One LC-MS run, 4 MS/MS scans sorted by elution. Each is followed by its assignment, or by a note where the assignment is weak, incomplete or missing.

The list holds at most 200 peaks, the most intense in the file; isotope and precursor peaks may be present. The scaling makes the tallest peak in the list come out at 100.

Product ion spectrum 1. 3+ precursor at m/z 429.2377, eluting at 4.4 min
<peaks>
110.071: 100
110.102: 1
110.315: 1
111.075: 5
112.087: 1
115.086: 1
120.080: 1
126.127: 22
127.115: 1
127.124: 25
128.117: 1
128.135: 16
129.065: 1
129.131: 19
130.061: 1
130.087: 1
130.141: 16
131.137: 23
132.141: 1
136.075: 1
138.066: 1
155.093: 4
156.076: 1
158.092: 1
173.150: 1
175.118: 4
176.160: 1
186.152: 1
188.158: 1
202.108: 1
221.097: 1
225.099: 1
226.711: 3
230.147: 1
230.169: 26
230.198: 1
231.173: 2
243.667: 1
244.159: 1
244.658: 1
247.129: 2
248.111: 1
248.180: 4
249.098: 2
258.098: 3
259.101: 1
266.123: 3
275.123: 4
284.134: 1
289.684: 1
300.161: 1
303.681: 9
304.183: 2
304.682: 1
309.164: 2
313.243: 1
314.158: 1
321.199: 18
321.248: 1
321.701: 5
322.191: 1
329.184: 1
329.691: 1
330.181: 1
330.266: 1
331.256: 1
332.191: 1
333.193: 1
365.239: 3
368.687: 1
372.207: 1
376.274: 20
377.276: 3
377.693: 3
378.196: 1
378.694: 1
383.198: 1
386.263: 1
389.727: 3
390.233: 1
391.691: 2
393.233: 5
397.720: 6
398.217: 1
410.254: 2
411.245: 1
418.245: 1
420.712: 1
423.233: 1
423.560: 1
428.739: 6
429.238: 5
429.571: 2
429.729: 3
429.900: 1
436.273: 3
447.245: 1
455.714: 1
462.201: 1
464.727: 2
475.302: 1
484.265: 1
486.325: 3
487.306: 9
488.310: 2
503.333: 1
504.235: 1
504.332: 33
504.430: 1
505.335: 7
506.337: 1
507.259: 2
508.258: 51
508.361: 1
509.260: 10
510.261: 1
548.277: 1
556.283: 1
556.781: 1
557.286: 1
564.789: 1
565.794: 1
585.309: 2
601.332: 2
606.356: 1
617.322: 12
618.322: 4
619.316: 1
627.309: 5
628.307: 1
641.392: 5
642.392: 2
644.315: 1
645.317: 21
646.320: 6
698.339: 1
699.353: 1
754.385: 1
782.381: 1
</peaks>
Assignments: no assignments
Proposed peptide: no reliable match

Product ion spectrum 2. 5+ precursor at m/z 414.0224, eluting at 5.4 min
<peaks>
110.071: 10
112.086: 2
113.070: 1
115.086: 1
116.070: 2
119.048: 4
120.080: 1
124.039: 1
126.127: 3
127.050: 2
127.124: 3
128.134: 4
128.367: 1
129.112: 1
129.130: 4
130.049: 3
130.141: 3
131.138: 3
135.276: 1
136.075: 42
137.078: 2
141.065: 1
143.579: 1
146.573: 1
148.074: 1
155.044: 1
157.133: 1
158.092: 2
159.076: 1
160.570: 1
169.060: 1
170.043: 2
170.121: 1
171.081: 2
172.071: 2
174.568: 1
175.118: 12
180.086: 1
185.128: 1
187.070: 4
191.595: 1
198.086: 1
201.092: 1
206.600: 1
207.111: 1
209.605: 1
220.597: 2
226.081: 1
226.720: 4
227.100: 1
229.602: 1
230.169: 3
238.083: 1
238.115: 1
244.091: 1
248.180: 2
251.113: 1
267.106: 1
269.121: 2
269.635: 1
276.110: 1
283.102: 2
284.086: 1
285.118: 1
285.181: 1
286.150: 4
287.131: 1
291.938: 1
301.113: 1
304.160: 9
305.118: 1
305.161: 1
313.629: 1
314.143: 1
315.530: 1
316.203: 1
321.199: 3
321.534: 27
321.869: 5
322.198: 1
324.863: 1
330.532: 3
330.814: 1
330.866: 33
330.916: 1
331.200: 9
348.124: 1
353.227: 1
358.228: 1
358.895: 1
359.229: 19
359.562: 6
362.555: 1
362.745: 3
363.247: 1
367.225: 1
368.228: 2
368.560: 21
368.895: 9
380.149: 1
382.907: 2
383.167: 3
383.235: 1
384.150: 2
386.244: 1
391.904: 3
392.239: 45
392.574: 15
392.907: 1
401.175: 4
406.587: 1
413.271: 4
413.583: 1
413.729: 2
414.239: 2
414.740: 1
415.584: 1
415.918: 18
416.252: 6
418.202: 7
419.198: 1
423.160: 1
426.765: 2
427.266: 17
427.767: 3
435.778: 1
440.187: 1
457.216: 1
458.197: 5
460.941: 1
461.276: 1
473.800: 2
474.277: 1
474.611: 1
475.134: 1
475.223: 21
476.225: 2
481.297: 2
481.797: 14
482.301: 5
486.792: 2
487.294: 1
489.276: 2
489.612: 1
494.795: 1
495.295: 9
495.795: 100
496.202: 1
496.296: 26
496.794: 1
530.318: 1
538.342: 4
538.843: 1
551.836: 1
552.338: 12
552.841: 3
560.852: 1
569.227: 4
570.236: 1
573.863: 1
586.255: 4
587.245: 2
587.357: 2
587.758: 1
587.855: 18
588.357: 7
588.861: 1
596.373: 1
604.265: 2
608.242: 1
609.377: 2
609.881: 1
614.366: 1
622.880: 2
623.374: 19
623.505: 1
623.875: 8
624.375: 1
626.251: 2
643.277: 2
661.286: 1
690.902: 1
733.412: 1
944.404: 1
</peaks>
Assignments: no assignments
Proposed peptide: unidentified

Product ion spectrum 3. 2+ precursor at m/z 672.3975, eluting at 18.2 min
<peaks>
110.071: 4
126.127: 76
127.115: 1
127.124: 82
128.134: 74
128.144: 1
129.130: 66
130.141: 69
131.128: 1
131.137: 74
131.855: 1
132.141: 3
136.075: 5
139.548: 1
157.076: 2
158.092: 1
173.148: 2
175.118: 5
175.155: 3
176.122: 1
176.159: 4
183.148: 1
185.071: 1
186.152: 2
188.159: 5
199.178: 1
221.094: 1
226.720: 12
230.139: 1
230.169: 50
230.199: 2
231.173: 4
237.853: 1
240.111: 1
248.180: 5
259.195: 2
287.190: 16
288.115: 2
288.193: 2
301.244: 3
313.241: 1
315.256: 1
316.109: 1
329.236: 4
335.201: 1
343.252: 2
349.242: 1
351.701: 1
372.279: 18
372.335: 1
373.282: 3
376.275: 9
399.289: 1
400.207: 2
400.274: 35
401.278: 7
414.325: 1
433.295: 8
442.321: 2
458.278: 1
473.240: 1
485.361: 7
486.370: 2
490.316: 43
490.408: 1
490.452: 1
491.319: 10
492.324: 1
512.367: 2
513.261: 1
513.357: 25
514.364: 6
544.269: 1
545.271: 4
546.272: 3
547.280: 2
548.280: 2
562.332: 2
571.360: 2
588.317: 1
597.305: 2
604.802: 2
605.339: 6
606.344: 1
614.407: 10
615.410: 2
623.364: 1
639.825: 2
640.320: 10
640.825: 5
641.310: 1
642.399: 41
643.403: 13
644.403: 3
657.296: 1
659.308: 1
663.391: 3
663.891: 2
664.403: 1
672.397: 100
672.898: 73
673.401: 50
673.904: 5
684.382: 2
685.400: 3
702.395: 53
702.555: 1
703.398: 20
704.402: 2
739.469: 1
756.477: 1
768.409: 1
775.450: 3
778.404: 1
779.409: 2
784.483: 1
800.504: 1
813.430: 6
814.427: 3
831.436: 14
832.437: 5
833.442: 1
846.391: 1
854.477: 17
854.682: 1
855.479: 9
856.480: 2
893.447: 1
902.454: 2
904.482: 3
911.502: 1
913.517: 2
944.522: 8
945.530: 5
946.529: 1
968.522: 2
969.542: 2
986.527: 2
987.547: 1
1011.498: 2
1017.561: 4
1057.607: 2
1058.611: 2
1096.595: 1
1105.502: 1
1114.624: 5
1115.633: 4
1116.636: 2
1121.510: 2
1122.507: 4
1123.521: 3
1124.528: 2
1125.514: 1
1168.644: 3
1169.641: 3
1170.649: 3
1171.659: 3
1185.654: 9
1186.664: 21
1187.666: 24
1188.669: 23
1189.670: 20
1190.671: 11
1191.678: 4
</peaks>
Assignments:
y1 +K[TMT6plex] 376.275
y2 +N 490.316
y3 +D 605.339
y4 +P 702.395
y4^2+ 351.701
y5 +E 831.436
y6 +L 944.522
b1 +[Acetyl]-K[TMT6plex] 400.274
b2 +L 513.357
b3 +E 642.399
b5 +PD 854.477
b6 +N 968.522
y3-17 588.317
y4-18 684.382
y5-18 813.430
a1 372.279
a2 485.361
a3 614.407
precursor-18^2+ 663.391
precursor^2+ 672.397
intact tag 230.169
reporter 126.127
reporter 127.124
reporter 128.134
reporter 129.130
reporter 130.141
reporter 131.137
reporter isotope 132.141
intact tag isotope 231.173
a1 isotope 373.282
b1 isotope 401.278
a2 isotope 486.370
y2 isotope 491.319
y2 2nd isotope 492.324
b2 isotope 514.364
y3 isotope 606.344
a3 isotope 615.410
b3 isotope 643.403
b3 2nd isotope 644.403
precursor-18^2+ isotope 663.891
precursor-18^2+ 2nd isotope 664.403
precursor^2+ isotope 672.898
precursor^2+ 2nd isotope 673.401
precursor^2+ 3rd isotope 673.904
y4 isotope 703.398
y4 2nd isotope 704.402
y5-18 isotope 814.427
y5 isotope 832.437
y5 2nd isotope 833.442
b5 isotope 855.479
b5 2nd isotope 856.480
y6 isotope 945.530
y6 2nd isotope 946.529
b6 isotope 969.542
Proposed peptide: [Acetyl]-K[TMT6plex]LEPDNK[TMT6plex]
Match confidence: tentative
Not ruled out: -

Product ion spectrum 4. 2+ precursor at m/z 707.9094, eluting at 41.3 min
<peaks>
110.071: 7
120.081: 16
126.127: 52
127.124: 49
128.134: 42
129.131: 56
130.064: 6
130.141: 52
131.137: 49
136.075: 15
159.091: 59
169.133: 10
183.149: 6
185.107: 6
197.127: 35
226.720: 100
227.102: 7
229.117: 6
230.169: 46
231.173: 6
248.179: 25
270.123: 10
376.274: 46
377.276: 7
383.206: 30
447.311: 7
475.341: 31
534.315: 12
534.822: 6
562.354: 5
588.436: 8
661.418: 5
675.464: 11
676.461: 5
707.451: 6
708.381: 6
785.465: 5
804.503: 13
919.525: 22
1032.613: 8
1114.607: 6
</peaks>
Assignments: no assignments
Proposed peptide: unidentified

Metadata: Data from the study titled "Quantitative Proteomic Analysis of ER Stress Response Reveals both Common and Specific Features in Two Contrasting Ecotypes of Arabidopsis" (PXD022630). The biological material was derived from Arabidopsis thaliana. Whole 9-day-old seedlings treated 12 h with 5 µg/mL tunicamycin or untreated; urea lysis, TCA precipitation, trypsin digestion, TMT labelling, high-pH reverse-phase fractionation, nanoLC-MS/MS on Q Exactive Plus. Experimental condition: material: whole seedlings. The proteins had been digested by trypsin. MS/MS fragmentation: HCD.